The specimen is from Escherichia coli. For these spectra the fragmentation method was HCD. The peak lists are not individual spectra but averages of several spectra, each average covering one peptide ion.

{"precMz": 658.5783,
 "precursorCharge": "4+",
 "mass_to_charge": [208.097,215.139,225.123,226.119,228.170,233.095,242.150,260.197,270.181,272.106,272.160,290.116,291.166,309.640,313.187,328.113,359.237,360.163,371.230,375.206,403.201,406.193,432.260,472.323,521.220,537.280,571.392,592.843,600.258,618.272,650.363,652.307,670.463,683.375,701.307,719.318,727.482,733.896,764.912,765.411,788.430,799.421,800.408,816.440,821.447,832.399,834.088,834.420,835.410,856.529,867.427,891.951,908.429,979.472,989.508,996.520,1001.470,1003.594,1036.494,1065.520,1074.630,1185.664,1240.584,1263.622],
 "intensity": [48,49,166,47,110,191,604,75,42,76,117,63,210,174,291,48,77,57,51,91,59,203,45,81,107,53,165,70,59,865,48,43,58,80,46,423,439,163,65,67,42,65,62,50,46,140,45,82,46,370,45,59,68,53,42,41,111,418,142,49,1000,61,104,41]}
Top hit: MTGIVKWFNADKGFGFITPDDGSK
Confidence: moderate, 75%
Runners-up: MTGLVKWFNADKGFGFITPDDGSK [very low, 20%]
I/L variants: identical fragment masses.
Fragment ions (best match): b2 233.10 | int(GIV) 270.18 | b3-H2O 272.11 | int(TGI) 272.16 | b3 290.12 | y3 291.17 | y6^2+ 309.64 | int(PDD) 328.11 | y7^2+ 360.16 | int(TGIV) 371.23 | a4 375.21 | b4 403.20 | y4 406.19 | y5 521.22 | y6-H2O 600.26 | y6 618.27 | y7-H2O 701.31 | y7 719.32 | b7-NH3 799.42 | y22^3+ 800.41 | b7 816.44 | y8 832.40 | y23^3+ 834.09 | y23^3+ 13C 834.42 | y17^2+ 908.43 | y9 979.47 | y18^2+ 1001.47 | y10 1036.49 | y19^2+ 1065.52 | y12 1240.58 | b11 1263.62